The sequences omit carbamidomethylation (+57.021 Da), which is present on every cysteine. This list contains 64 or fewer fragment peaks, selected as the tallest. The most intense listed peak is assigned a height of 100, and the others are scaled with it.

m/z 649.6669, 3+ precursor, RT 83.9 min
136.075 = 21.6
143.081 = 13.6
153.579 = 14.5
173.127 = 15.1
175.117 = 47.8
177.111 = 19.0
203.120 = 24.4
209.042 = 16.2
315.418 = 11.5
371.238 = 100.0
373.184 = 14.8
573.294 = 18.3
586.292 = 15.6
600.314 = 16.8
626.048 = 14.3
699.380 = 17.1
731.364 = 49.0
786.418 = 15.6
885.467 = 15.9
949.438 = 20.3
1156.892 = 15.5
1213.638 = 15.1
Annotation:
- y1 +R, 175.12
- y3 +PV, 371.24
- y5 +SD, 573.29
- y7 +GT, 731.36
- y9 +SM, 949.44
- b5, 586.29
- b6 +I, 699.38
- b7 +S, 786.42
- b8 +V, 885.47
- PFQ internal, 373.18
- PFQNI internal, 600.31
Match: VPFQNISVLSMGTSDPVR
Reliability: confident, 99%
Calculated mass: 1945.9931 Da; Matched intensity: 65%; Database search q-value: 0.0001; Protein: Putative Patatin-like phospholipase (NITMOv2_3043, A0A0K2GER8); Protein positions: 202-219; Precursor neutral mass: 1945.979 Da

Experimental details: The biological material was derived from Nitrospira moscoviensis. The sample: run type: fraction series; strain: M-1; genome: NZ_CP011801.1; material: cells; medium: NOB mineral salts medium with nitrite; setting: membrane bioreactor, steady state; extract: soluble protein fraction, high pH reversed-phase fractionated; fraction: high pH fraction 7. The peptides result from digestion with trypsin. Measured on Q Exactive.